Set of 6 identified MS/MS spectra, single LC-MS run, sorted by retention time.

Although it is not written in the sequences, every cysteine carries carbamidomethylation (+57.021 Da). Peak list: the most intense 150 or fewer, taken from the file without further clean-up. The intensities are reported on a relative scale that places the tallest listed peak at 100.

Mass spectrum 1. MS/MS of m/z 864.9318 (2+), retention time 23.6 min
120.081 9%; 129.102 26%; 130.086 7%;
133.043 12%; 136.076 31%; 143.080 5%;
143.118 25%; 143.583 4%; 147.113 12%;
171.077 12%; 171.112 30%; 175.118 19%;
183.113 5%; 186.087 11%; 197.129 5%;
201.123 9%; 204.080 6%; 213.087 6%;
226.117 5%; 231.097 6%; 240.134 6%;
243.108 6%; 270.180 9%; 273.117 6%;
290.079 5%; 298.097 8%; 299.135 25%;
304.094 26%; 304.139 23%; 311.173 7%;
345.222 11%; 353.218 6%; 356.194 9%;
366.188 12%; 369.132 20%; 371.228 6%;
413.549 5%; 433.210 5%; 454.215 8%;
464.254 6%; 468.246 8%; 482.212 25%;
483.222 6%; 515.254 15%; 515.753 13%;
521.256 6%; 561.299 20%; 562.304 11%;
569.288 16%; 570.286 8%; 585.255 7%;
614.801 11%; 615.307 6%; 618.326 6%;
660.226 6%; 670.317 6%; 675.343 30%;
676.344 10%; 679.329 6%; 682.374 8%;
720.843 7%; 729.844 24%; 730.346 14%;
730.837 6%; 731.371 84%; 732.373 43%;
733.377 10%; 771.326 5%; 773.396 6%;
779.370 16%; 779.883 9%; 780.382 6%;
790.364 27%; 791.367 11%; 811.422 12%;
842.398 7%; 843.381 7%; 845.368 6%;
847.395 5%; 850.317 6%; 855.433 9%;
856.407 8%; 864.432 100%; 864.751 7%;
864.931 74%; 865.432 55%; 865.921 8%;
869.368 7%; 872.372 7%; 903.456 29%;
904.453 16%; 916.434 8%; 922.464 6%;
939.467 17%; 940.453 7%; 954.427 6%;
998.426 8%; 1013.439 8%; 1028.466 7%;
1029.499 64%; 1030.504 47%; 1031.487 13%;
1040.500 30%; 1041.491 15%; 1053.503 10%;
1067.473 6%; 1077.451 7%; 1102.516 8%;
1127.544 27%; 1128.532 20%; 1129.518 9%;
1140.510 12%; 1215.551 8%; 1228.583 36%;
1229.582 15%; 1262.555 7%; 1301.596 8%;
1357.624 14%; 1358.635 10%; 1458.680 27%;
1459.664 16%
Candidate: GLVTETSHLDSNEGIR isolated at M+1, probability 99%
Ions assigned: y1 at 175.118, y3 at 345.222, y6 at 675.343, y7 at 790.364, y8 at 903.456, y9 at 1040.500, y10 at 1127.544, y11 at 1228.583, y11^2 at 614.801, y12 at 1357.624, y12^2 at 679.329, y13 at 1458.680, y13^2 at 729.844, y14^2 at 779.370, b2 at 171.112, b3 at 270.180, b4 at 371.228, b10 at 1053.503, b14^2 at 720.843, y12-H2O^2 at 670.317, b4-H2O at 353.218, a2 at 143.118, precursor-H2O^2 at 855.433, precursor^2 at 864.432, y11^2 iso1 at 615.307, y6 iso1 at 676.344, y13^2 iso1 at 730.346, y7 iso1 at 791.367, precursor^2 iso1 at 864.931, precursor^2 iso2 at 865.432, y8 iso1 at 904.453, y11 iso1 at 1229.582, y12 iso1 at 1358.635

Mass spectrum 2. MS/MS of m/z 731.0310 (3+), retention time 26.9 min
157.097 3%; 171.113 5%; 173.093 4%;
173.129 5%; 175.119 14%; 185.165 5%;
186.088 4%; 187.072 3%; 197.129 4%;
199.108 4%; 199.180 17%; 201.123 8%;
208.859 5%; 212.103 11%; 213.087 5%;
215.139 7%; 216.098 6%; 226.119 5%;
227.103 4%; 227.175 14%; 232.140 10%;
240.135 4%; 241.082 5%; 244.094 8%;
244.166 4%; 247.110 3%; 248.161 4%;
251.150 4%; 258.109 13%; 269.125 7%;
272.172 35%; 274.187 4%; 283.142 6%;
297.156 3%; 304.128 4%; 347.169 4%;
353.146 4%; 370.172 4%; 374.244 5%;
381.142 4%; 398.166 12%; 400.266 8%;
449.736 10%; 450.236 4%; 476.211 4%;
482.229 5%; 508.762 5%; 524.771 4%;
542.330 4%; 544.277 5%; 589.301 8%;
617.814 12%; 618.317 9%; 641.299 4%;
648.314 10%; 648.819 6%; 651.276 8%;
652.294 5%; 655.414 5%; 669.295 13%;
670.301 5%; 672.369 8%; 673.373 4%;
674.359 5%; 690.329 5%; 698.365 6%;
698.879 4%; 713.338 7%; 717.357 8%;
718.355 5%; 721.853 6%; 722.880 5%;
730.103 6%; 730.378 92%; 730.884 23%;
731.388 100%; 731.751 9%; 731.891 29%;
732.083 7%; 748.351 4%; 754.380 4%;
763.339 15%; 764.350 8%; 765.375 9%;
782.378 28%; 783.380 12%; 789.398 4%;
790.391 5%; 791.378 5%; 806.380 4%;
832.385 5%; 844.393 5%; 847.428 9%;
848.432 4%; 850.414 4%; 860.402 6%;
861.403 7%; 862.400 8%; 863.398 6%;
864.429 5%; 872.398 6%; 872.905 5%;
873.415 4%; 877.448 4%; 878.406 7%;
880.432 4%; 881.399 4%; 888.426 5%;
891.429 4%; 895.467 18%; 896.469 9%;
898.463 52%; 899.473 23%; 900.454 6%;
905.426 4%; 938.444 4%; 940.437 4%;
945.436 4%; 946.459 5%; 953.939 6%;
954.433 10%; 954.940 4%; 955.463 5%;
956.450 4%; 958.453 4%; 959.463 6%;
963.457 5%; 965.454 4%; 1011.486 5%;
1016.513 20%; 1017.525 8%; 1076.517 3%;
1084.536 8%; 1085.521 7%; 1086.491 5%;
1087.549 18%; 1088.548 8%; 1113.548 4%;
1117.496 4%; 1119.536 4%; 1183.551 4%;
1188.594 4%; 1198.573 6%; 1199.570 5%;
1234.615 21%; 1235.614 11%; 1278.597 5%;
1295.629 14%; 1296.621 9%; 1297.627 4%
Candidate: NAHTSSALLPNGEPESEAIPR isolated at M+1, probability 90%
Ions assigned: y1 at 175.119, y2 at 272.172, y6 at 672.369, y8 at 898.463, y8^2 at 449.736, y10 at 1084.536, y11 at 1198.573, y12 at 1295.629, y12^2 at 648.314, b2 at 186.088, b7 at 669.295, b8 at 782.378, b9 at 895.467, y12-NH3 at 1278.597, b5-H2O^2 at 247.110, b9-H2O at 877.448, a7 at 641.299, a8 at 754.380, internal-PNG at 269.125, internal-PNGE at 398.166, y8^2 iso1 at 450.236, y12^2 iso1 at 648.819, b7 iso1 at 670.301, y6 iso1 at 673.373, b8 iso1 at 783.380, b9 iso1 at 896.469, y8 iso1 at 899.473, y11 iso1 at 1199.570, y12 iso1 at 1296.621, y12 iso2 at 1297.627

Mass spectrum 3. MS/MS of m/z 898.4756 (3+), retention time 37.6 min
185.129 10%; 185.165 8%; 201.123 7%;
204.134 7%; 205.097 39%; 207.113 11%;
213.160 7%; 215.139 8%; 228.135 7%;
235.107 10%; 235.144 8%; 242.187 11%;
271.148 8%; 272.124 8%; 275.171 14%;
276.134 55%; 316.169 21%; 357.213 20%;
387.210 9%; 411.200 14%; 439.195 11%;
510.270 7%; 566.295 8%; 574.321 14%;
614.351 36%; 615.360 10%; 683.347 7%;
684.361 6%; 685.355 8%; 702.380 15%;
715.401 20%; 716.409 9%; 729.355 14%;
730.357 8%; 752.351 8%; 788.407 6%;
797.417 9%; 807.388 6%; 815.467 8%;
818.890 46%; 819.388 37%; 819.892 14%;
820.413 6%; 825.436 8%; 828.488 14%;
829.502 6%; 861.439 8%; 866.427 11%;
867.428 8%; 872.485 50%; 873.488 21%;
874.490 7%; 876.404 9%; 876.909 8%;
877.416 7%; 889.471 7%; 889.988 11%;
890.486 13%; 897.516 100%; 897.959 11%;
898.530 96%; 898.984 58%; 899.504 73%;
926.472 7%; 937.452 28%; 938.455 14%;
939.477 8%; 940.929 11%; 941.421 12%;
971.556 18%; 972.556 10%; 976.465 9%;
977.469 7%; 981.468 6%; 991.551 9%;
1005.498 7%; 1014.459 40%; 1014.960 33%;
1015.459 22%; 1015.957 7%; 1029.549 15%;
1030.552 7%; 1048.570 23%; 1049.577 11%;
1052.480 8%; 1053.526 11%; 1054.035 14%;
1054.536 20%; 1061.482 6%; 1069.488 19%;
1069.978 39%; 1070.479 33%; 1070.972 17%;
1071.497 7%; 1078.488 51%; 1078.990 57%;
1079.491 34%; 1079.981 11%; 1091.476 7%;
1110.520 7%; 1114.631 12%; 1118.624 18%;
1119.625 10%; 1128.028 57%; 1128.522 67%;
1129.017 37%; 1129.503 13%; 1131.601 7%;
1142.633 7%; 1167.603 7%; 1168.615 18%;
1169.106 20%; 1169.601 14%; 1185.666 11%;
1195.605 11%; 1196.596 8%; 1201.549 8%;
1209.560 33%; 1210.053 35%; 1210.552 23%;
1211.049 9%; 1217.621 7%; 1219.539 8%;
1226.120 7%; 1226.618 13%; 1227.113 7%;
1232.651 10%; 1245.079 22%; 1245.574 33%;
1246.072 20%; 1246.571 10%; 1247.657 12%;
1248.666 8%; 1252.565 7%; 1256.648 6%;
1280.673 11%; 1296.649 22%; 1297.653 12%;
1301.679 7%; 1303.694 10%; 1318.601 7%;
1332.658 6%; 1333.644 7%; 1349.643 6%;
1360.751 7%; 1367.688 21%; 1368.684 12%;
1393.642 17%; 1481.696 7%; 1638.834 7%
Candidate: IKDPLEETKYDIEFVGIQGQEIK isolated at M+1, probability 99%
Ions assigned: y5 at 574.321, y6 at 702.380, y7 at 815.467, y8 at 872.485, y9 at 971.556, y10 at 1118.624, y11 at 1247.657, y12 at 1360.751, y14 at 1638.834, y20^2 at 1168.615, y21^2 at 1226.120, b2 at 242.187, b3 at 357.213, b7 at 825.436, b8 at 926.472, b11 at 1332.658, b14^2 at 861.439, b16^2 at 939.477, y6-H2O at 684.361, y6-NH3 at 685.355, b5-H2O^2 at 275.171, y8 iso1 at 873.488, y8 iso2 at 874.490, y9 iso1 at 972.556, y10 iso1 at 1119.625, y21^2 iso1 at 1226.618, y21^2 iso2 at 1227.113, y11 iso1 at 1248.666

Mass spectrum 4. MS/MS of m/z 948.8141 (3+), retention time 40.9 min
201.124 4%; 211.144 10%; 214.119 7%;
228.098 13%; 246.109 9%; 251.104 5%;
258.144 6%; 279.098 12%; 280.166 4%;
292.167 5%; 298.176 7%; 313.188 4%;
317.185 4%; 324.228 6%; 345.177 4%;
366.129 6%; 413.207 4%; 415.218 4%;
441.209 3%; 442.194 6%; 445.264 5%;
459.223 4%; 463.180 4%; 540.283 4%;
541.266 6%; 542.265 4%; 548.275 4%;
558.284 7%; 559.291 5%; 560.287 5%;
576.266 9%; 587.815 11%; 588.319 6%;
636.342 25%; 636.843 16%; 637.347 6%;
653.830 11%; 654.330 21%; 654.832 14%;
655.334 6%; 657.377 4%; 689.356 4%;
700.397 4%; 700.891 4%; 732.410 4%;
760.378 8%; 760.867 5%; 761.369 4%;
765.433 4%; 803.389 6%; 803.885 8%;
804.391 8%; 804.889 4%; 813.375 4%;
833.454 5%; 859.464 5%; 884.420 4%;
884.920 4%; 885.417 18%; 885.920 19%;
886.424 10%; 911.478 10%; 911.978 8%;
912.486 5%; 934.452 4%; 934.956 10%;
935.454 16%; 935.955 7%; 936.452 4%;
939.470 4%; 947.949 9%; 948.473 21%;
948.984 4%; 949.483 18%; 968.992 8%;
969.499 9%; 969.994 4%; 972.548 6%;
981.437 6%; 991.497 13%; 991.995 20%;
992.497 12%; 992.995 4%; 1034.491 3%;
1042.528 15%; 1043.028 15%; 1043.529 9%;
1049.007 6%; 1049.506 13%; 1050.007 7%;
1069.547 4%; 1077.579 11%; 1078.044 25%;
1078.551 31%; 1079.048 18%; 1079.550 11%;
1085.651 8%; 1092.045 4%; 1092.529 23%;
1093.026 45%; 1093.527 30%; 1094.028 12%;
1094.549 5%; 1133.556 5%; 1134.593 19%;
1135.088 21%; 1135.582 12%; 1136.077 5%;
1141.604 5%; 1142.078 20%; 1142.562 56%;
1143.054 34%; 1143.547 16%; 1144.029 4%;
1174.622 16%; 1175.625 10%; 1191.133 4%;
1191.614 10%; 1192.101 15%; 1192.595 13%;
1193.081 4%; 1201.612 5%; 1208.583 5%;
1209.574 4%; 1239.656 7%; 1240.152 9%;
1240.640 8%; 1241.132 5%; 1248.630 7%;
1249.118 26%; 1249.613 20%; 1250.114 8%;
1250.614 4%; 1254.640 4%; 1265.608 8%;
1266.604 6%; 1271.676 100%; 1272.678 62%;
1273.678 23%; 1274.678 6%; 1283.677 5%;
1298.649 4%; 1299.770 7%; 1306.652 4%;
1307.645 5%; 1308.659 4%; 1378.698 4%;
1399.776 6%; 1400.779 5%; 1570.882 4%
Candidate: YDSPIIAFDGTTYKPPPFTSSGNVLR isolated at M+1, probability 99%
Ions assigned: y7 at 732.410, y8 at 833.454, y10 at 1077.579, y11 at 1174.622, y11^2 at 587.815, y12 at 1271.676, y12^2 at 636.342, y13 at 1399.776, y13^2 at 700.397, y17^2 at 911.478, y18^2 at 968.992, y19^2 at 1042.528, y20^2 at 1078.044, y21^2 at 1134.593, y22^2 at 1191.133, y23^2 at 1239.656, b2 at 279.098, b3 at 366.129, b4 at 463.180, b5 at 576.266, b6 at 689.356, b7 at 760.378, y12-NH3 at 1254.640, y20-NH3^2 at 1069.547, a2 at 251.104, a5 at 548.275, internal-SPI-H2O at 280.166, internal-PPP at 292.167, internal-SPI at 298.176, internal-PII at 324.228, internal-DSPI at 413.207, internal-PPPFT at 540.283, y11^2 iso1 at 588.319, y12^2 iso1 at 636.843, y12^2 iso2 at 637.347, y17^2 iso1 at 911.978, y17^2 iso2 at 912.486, y18^2 iso1 at 969.499, y18^2 iso2 at 969.994, y19^2 iso1 at 1043.028, y19^2 iso2 at 1043.529, y20^2 iso1 at 1078.551, y20^2 iso2 at 1079.048, y20^2 iso3 at 1079.550, y21^2 iso1 at 1135.088, y21^2 iso2 at 1135.582, y21^2 iso3 at 1136.077, y11 iso1 at 1175.625, y23^2 iso1 at 1240.152, y12 iso1 at 1272.678, y12 iso2 at 1273.678, y12 iso3 at 1274.678, y13 iso1 at 1400.779

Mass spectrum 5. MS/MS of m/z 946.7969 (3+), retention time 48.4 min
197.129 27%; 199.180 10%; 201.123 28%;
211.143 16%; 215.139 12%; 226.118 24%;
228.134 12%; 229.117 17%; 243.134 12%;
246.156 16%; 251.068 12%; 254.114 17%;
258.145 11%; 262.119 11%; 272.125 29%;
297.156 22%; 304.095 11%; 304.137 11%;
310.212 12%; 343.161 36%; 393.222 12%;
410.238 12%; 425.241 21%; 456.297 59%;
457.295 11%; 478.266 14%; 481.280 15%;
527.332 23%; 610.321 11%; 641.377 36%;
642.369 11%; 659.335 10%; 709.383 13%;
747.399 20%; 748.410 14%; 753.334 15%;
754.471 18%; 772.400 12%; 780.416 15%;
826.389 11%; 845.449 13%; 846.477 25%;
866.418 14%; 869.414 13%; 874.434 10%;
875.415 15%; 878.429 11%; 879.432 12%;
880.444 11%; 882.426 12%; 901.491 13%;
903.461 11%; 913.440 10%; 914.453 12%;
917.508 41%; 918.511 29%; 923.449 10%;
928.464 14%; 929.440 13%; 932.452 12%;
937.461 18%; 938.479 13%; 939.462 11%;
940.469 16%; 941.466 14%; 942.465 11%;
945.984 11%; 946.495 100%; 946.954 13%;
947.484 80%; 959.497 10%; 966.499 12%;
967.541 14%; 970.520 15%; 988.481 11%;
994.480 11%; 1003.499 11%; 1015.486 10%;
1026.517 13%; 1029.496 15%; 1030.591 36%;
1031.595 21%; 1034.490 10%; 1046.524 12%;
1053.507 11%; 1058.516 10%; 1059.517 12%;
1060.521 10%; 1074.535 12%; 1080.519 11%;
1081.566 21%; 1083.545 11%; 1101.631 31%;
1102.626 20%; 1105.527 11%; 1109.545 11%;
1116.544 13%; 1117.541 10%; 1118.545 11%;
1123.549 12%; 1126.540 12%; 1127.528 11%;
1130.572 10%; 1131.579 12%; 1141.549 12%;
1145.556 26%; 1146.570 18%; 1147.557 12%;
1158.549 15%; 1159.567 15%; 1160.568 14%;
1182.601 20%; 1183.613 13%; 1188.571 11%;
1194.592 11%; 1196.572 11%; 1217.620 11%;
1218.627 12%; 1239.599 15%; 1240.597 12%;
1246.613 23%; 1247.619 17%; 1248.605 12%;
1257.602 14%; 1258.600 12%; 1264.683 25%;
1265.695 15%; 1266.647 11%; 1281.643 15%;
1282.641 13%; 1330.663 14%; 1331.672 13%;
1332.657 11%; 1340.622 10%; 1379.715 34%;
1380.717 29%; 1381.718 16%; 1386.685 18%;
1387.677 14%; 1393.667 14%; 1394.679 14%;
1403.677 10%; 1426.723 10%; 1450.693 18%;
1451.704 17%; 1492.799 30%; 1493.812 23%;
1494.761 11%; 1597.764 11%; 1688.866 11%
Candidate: EVAPQALALCDAFGFTDEM[Oxidation]LNAPIAR isolated at M+2, probability 99%
Ions assigned: y2 at 246.156, y4 at 456.297, y5 at 527.332, y6 at 641.377, y7 at 754.471, y8 at 901.491, y10 at 1145.556, y11 at 1246.613, y12 at 1393.667, y13 at 1450.693, y14 at 1597.764, b2 at 229.117, b7 at 709.383, b8 at 780.416, b12 at 1239.599, b13 at 1386.685, y10-CH4SO at 1081.566, y10-H2O at 1127.528, y15-NH3^2 at 826.389, y21-H2O^2 at 1147.557, a2 at 201.123, precursor-NH3^3 at 940.469, internal-APQ at 297.156, internal-PQAL at 410.238, y10 iso1 at 1146.570, b12 iso1 at 1240.597, y11 iso1 at 1247.619, b13 iso1 at 1387.677, y12 iso1 at 1394.679, y13 iso1 at 1451.704

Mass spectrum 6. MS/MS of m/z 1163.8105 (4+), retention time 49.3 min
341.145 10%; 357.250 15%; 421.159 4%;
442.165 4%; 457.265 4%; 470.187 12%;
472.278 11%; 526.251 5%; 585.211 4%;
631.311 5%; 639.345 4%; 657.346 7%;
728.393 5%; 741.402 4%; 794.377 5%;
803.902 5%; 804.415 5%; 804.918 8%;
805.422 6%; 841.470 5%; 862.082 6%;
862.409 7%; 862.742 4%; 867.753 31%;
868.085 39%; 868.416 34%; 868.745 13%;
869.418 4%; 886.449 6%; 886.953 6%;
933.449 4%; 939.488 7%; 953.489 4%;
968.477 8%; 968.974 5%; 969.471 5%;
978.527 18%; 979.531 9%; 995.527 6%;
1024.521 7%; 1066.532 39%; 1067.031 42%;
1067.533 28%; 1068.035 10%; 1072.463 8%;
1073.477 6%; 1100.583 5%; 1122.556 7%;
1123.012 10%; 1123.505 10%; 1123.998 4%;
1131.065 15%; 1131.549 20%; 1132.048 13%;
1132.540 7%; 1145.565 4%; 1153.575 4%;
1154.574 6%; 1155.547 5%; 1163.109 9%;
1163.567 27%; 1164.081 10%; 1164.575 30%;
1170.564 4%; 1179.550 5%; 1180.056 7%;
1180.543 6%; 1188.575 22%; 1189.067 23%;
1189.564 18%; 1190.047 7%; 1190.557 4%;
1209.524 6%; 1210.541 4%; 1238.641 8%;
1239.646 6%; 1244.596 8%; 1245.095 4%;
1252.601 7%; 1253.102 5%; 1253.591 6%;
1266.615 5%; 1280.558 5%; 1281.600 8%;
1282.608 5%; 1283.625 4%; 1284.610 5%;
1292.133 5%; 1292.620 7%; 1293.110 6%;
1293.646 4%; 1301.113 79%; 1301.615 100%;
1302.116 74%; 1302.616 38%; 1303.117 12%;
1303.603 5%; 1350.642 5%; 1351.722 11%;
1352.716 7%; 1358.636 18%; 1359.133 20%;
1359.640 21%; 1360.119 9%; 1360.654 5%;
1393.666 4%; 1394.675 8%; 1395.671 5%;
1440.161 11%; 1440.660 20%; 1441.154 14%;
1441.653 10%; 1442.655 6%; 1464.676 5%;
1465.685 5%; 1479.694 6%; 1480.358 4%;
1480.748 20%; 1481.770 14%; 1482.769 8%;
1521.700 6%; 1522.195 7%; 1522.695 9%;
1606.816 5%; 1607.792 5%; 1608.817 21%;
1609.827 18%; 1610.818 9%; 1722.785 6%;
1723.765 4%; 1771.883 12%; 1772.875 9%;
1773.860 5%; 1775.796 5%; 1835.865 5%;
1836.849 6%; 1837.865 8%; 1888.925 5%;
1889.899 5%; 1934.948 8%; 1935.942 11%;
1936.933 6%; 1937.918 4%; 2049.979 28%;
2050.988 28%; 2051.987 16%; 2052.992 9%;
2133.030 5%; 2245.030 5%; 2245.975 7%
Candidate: ITIEEALAHPYLEQYYDPQDEPVAEEPFRFETELDDLPK isolated at M+2, probability 99%
Ions assigned: y3 at 357.250, y4 at 472.278, y13 at 1606.816, y13^2 at 803.902, y16 at 1935.942, y16^2 at 968.477, y18^2 at 1066.532, y19^2 at 1131.065, y20^2 at 1188.575, y21^2 at 1252.601, y22^2 at 1301.113, y22^3 at 867.753, y23^2 at 1358.636, y24^2 at 1440.161, y25^2 at 1521.700, y30^2 at 1836.849, b4 at 457.265, b6 at 657.346, b8 at 841.470, b9 at 978.527, b11 at 1238.641, b12 at 1351.722, b13 at 1480.748, b14 at 1608.817, b14^2 at 804.918, b15 at 1771.883, b15^2 at 886.449, b16 at 1934.948, b17 at 2049.979, b24^2 at 1393.666, b29^2 at 1722.785, y19-NH3^2 at 1122.556, y20-H2O^2 at 1179.550, y22-H2O^2 at 1292.133, b6-H2O at 639.345, internal-DPQ at 341.145, internal-YYD at 442.165, internal-PQDE at 470.187, internal-PVAEE at 526.251, internal-PYLEQ at 631.311, internal-PYLEQY at 794.377, b14^2 iso1 at 805.422, y22^3 iso1 at 868.085, y22^3 iso2 at 868.416, y22^3 iso3 at 868.745, b15^2 iso1 at 886.953, y16^2 iso1 at 968.974, y16^2 iso2 at 969.471, b9 iso1 at 979.531, y18^2 iso1 at 1067.031, y18^2 iso2 at 1067.533, y18^2 iso3 at 1068.035, y20-H2O^2 iso1 at 1180.056, y20^2 iso1 at 1189.067, y20^2 iso2 at 1189.564, b11 iso1 at 1239.646, y21^2 iso1 at 1253.102, y22^2 iso1 at 1301.615, y22^2 iso2 at 1302.116, y22^2 iso3 at 1302.616, b12 iso1 at 1352.716, y23^2 iso1 at 1359.133, y23^2 iso2 at 1359.640, y24^2 iso1 at 1440.660, y24^2 iso2 at 1441.154, y24^2 iso3 at 1441.653, y25^2 iso1 at 1522.195, y25^2 iso2 at 1522.695, b14 iso1 at 1609.827, b14 iso2 at 1610.818, b15 iso1 at 1772.875, y16 iso1 at 1936.933, b17 iso1 at 2050.988, b17 iso2 at 2051.987, b17 iso3 at 2052.992

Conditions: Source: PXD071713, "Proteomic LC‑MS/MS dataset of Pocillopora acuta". The biological material was derived from Pocillopora acuta. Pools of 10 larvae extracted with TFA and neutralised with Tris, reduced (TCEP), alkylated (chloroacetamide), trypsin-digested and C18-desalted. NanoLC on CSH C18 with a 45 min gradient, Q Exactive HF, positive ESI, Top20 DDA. The sample: material: whole larvae (pool of 10); time: stage 4 settler. Proteins were proteolysed with trypsin. Peptides were fragmented with HCD and the spectra were recorded on Q Exactive HF.